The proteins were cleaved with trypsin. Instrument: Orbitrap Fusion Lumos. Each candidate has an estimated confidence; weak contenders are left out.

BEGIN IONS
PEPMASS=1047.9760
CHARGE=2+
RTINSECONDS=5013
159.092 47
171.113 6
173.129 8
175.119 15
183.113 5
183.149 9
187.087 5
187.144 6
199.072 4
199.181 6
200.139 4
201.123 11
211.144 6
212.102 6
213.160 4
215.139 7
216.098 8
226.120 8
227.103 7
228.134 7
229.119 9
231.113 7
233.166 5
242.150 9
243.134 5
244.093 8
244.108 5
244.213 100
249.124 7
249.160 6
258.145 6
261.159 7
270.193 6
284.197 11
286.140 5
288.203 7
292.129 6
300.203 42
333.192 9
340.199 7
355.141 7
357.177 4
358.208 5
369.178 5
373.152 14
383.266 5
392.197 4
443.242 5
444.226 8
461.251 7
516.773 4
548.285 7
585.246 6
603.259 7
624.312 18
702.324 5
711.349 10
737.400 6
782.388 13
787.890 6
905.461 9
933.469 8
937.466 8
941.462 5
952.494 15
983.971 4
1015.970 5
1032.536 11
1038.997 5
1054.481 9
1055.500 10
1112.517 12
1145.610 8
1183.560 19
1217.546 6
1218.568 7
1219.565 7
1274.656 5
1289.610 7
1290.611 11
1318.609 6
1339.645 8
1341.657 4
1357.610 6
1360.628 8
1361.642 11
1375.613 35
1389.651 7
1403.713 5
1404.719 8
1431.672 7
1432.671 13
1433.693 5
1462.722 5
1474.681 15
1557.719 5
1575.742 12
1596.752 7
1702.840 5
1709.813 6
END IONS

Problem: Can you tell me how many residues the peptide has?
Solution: Residue count: 17.

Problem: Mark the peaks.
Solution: W immonium (159.092), int(TVG) (258.145), y2 (333.192), b3-H2O (355.141), b3 (373.152), y3-H2O (443.242), y3-NH3 (444.226), y3 (461.251), b5-H2O (603.259), y4 (624.312), b6-H2O (702.324), y5 (737.400), y8 (1054.481), y9 (1217.546), y10 (1318.609), y11-H2O (1357.610), y11 (1375.613), y12 (1474.681), y13-H2O (1557.719), y13 (1575.742)

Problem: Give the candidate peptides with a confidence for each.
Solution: EGWFTVGTYSDDIYQWK
Confidence in the match: 0.99